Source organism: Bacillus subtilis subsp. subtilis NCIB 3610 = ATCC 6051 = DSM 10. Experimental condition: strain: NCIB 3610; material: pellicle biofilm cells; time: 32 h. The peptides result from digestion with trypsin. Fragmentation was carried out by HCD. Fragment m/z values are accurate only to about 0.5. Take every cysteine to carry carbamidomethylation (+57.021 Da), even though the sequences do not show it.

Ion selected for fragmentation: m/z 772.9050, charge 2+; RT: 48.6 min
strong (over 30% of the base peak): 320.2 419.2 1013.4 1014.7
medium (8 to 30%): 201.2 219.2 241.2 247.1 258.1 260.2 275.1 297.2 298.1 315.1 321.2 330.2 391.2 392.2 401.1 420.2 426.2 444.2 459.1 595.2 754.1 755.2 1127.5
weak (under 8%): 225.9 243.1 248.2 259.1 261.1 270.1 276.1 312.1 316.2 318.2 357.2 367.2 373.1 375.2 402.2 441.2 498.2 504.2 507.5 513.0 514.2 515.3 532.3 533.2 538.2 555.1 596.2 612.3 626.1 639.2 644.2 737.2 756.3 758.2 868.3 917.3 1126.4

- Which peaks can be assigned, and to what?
  - y2 +IK, 260.2
- y3 +D, 375.2
- y4 +Y, 538.2
- y5 +G, 595.2
- y6 +Y, 758.2
- y8 2+ +SA, 459.1
- y9 +P, 1013.4
- y10 +I, 1126.4
- b3 +TAF, 320.2
- b4 +V, 419.2
- b5 +I, 532.3
- y2-NH3, 243.1
- y3-H2O, 357.2
- b4-H2O, 401.1
- a4, 391.2
- a5, 504.2

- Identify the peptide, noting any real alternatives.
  {"TAFVIPSAYGYDIK": "99%"}

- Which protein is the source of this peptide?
  Uncharacterized protein YqkD (yqkD, P54567), residues 58 to 71.

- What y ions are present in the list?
  y2, y3, y4, y5, y6, y8, y9 and y10.

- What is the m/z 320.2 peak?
  The ion b3 gives the peak at m/z 320.2; it corresponds to the first 3 residues (TAF), charge 1+.